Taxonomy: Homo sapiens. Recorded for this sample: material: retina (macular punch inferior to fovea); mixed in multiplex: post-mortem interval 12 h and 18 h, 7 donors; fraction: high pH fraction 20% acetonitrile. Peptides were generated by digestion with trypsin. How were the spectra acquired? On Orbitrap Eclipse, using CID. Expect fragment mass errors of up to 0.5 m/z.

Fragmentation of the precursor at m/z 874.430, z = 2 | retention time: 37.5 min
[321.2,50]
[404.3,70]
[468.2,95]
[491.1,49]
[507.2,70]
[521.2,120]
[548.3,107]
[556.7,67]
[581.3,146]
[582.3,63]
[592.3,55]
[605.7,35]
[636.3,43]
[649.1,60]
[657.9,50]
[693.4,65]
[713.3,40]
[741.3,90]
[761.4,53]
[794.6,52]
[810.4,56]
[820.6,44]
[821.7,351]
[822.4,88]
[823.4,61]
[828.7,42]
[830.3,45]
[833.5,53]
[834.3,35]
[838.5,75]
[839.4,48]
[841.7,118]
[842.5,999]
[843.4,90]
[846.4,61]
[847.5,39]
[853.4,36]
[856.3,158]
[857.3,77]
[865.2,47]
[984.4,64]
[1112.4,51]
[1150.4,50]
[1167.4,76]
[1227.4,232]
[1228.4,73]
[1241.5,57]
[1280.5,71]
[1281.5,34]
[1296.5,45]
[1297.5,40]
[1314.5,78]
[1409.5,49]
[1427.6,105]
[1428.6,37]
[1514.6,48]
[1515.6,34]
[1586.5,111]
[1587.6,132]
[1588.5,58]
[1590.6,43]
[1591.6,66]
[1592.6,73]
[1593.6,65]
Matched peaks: 507.2: b2; 581.3: y2-17; 582.3: y2-17 iso1; 713.3: y3; 810.4: y4-18; 1150.4: b8; 1241.5: y8; 1280.5: b9-17; 1281.5: b9-17 iso1
Potential peptides:
1. [TMTpro]-SDGQMPDDM[Oxidation]K[TMTpro] (medium)
2. [TMTpro]-SDGQM[Oxidation]PDDMK[TMTpro] (very low)
From protein: Rhodopsin kinase GRK1 (GRK1, Q15835)